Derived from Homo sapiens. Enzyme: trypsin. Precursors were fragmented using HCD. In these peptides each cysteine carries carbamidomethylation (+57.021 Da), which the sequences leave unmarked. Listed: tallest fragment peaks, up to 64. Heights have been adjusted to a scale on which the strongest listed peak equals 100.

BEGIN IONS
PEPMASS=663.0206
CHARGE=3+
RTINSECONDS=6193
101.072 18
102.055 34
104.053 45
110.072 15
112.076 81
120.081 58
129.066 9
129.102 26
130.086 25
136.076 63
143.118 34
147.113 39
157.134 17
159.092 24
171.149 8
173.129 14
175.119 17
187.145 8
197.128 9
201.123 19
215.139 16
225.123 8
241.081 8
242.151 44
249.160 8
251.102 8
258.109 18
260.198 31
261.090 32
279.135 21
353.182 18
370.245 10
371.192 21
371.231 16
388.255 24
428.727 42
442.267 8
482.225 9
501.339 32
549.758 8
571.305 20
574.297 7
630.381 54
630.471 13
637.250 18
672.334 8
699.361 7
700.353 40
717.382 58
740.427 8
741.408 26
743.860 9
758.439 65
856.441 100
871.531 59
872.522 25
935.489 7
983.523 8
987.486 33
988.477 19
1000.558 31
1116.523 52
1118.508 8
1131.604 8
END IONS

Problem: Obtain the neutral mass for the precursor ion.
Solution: Multiplying (m/z − 1.00728) by 3 gives a neutral mass of 1986.040 Da.

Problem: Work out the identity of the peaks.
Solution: 147.11 = y1 +K; 260.20 = y2 +L; 388.26 = y3 +Q; 501.34 = y4 +I; 630.38 = y5 +E; 758.44 = y6 +Q; 871.53 = y7 +L; 1000.56 = y8 +E; 1131.60 = y9 +M; 856.44 = b7; 428.73 = b7 2+; 987.49 = b8 +M; 1116.52 = b9 +E; 743.86 = b12 2+ +LQE; 129.10 = y1-H2O; 130.09 = y1-NH3; 370.25 = y3-H2O; 371.23 = y3-NH3; 740.43 = y6-H2O; 741.41 = y6-NH3; 549.76 = b9-H2O 2+; 242.15 = int LQ; 258.11 = int QE; 261.09 = int ME; 353.18 = int ELQ-H2O; 371.19 = int ELQ; 101.07 = immonium Q; 102.06 = immonium E; 104.05 = immonium M

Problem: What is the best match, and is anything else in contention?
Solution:
1. [Acetyl]-ALKDEEKMELQEIQLK | secure, 98%

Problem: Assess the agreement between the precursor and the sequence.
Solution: That is an error of +2.8 ppm, since the calculated m/z is 663.0187.

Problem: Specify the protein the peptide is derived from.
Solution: Tropomyosin alpha-3 chain (TPM3, P06753), residues 135 to 150.

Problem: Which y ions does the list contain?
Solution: y1, y2, y3, y4, y5, y6, y7, y8 and y9.

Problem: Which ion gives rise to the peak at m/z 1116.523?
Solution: At m/z 1116.523: b9, corresponding to the first 9 residues (ALKDEEKME), charge 1+.